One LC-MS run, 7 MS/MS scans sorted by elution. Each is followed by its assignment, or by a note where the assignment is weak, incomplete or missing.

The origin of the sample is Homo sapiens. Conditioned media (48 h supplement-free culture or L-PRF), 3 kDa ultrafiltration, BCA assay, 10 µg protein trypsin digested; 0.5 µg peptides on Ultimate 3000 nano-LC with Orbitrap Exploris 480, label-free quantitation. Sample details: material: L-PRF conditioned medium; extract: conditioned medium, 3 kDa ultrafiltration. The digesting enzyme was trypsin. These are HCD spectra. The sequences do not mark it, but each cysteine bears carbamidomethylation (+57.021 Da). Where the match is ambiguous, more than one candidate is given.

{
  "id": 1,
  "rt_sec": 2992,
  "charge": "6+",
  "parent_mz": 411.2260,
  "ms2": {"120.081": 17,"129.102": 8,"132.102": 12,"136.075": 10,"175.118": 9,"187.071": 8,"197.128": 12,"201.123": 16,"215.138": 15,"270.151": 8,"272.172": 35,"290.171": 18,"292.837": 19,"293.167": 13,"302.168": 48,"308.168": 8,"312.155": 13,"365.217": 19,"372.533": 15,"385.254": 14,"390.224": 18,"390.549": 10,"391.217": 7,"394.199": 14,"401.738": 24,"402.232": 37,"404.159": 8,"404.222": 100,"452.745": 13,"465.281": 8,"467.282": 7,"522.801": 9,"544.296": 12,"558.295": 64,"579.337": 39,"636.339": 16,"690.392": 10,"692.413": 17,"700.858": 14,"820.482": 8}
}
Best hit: HRPRPYPPNVGEEIQIGHIPR (99%)
Ions assigned: imm Y at 136.075 | y1 at 175.118 | internal GE at 187.071 | y2 at 272.172 | y5 2+ at 290.171 | b7 3+ at 302.168 | internal IGH at 308.168 | b9 3+ at 372.533 | y3 at 385.254 | b3 at 391.217 | y7-NH3 2+ at 402.232 | b6 2+ at 404.222 | b7 2+ at 452.745 | y8 2+ at 467.282 | y9-H2O 2+ at 522.801 | b9 2+ at 558.295 | y5 at 579.337 | b11 2+ at 636.339 | y6 at 692.413 | b12 2+ at 700.858 | y7 at 820.482

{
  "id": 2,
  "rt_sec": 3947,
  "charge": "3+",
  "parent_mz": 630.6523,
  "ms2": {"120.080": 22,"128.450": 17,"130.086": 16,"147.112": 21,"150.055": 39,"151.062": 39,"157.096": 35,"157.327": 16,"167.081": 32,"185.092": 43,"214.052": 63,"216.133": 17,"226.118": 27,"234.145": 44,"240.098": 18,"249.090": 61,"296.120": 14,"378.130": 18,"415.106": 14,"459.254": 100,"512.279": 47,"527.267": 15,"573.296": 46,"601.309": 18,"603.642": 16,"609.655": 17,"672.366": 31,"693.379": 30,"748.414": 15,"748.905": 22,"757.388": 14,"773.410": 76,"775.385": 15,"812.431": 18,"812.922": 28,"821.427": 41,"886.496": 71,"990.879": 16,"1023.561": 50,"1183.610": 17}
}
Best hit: TM[+15.9949]EQFTIHLTVNPQSK (99%)
Ions assigned: imm F at 120.080 | y1-NH3 at 130.086 | y1 at 147.112 | b2-CH4SO at 185.092 | y2-H2O at 216.133 | internal PQ at 226.118 | y2 at 234.145 | b2 at 249.090 | b3 at 378.130 | y4 at 459.254 | y9 2+ at 512.279 | y5 at 573.296 | y6 at 672.366 | y7 at 773.410 | y14-H2O 2+ at 812.431 | y14-NH3 2+ at 812.922 | y14 2+ at 821.427 | y8 at 886.496 | y9 at 1023.561

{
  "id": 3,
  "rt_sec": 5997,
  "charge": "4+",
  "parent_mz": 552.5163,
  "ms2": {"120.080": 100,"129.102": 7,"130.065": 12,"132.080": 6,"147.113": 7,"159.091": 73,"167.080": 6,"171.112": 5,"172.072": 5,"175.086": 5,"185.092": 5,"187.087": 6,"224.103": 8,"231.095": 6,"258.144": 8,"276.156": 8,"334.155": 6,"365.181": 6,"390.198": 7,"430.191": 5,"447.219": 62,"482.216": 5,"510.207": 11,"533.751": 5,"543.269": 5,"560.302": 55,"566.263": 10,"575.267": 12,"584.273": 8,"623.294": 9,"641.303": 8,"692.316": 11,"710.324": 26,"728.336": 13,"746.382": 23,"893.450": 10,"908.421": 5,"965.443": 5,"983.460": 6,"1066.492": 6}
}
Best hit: EGFGHLSPTGTTEFWLGNEK (99%)
Ions assigned: imm F at 120.080 | y1-H2O at 129.102 | y1 at 147.113 | imm W at 159.091 | internal SP-H2O at 167.080 | internal LG at 171.112 | internal GN at 172.072 | internal SP at 185.092 | y3-NH3 2+ at 187.087 | internal TE at 231.095 | y2-H2O at 258.144 | y2 at 276.156 | internal FW at 334.155 | y6-NH3 2+ at 365.181 | y3 at 390.198 | y4-NH3 at 430.191 | y4 at 447.219 | b5-H2O at 510.207 | b11-H2O 2+ at 533.751 | y5 at 560.302 | b12-H2O 2+ at 584.273 | b6-H2O at 623.294 | b6 at 641.303 | b7-H2O at 710.324 | b7 at 728.336 | y6 at 746.382 | y7 at 893.450 | b9-H2O at 908.421 | b10-H2O at 965.443 | b10 at 983.460 | b11-H2O at 1066.492

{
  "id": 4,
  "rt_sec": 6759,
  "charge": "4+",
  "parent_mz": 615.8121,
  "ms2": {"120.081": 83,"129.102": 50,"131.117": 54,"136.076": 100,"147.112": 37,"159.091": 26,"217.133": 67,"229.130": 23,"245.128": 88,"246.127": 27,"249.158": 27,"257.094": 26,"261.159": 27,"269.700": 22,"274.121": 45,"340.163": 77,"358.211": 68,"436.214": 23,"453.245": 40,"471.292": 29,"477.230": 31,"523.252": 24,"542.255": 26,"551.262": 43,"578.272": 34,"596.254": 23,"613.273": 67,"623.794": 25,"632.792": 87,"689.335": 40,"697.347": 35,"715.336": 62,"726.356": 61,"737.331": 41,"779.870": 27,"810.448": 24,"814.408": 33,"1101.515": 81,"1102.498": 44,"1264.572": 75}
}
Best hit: LCPGGQLPFLLYGTEVHTDTNK (99%)
Ions assigned: imm F at 120.081 | y1-H2O at 129.102 | imm Y at 136.076 | y1 at 147.112 | internal PF-CO at 217.133 | internal PF at 245.128 | a2 at 246.127 | y2 at 261.159 | b2 at 274.121 | internal PGGQ at 340.163 | internal LPF at 358.211 | internal PGGQL at 453.245 | internal LPFL at 471.292 | y4 at 477.230 | y10-H2O 2+ at 542.255 | y10 2+ at 551.262 | y5 at 578.272 | b6-NH3 at 596.254 | b6 at 613.273 | y11-H2O 2+ at 623.794 | y11 2+ at 632.792 | y12 2+ at 689.335 | y19 3+ at 697.347 | y6 at 715.336 | b7 at 726.356 | y7 at 814.408 | y10 at 1101.515 | y11 at 1264.572

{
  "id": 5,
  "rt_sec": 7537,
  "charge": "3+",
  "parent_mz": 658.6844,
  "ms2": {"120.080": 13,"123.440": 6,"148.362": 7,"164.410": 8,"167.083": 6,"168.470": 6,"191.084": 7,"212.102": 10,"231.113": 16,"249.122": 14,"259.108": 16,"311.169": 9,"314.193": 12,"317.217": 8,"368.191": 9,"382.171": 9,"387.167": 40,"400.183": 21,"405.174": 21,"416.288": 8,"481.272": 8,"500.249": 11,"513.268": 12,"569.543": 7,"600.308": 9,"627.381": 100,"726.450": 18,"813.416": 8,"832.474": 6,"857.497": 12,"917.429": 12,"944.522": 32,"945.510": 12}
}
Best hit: EFQLPSSQISMVPNVGLK (90%)
Ions assigned: imm F at 120.080 | internal PN at 212.102 | a2 at 249.122 | b2-H2O at 259.108 | internal VPN at 311.169 | y6 2+ at 314.193 | y3 at 317.217 | internal PNVG at 368.191 | b3-H2O at 387.167 | internal PSSQ at 400.183 | b3 at 405.174 | y4 at 416.288 | b4-H2O at 500.249 | internal PSSQI at 513.268 | y6 at 627.381 | y7 at 726.450 | y8 at 857.497 | b8 at 917.429 | y9 at 944.522

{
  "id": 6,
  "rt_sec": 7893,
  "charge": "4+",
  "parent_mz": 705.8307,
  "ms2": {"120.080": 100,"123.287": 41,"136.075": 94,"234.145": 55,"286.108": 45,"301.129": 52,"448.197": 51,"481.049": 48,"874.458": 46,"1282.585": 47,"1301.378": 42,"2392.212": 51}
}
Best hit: YHFEALADTGISSEFYDNANDLLSK (60%)
Ions assigned: imm F at 120.080 | imm Y at 136.075 | y2 at 234.145 | b2 at 301.129 | b3 at 448.197 | y8 at 874.458 | y11-NH3 at 1282.585

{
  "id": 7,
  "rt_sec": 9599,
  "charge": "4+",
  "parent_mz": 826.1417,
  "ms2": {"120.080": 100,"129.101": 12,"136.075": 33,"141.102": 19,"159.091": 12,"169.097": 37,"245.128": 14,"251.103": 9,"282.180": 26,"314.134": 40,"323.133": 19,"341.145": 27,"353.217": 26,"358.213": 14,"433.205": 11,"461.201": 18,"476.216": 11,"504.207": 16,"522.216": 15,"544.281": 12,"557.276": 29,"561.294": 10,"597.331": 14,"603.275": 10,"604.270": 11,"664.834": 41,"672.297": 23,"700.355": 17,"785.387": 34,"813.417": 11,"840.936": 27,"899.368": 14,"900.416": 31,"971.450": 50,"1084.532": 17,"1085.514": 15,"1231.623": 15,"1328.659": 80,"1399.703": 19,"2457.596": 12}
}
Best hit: ETQYVDYDFPTDFPAIAPFLADIDTSHGR (90%)
Ions assigned: imm F at 120.080 | imm Y at 136.075 | internal PA-CO at 141.102 | internal PA at 169.097 | internal FP at 245.128 | internal PAI at 282.180 | internal PTD at 314.134 | b3-H2O at 341.145 | internal PAIA at 353.217 | internal PFL at 358.213 | internal DFPT at 461.201 | b4-H2O at 504.207 | b4 at 522.216 | y5 at 557.276 | b5-H2O at 603.275 | b5-NH3 at 604.270 | y12 2+ at 664.834 | y6 at 672.297 | y13 2+ at 700.355 | y7 at 785.387 | y16 2+ at 840.936 | b7 at 899.368 | y8 at 900.416 | y9 at 971.450 | y10 at 1084.532 | y11 at 1231.623 | y12 at 1328.659 | y13 at 1399.703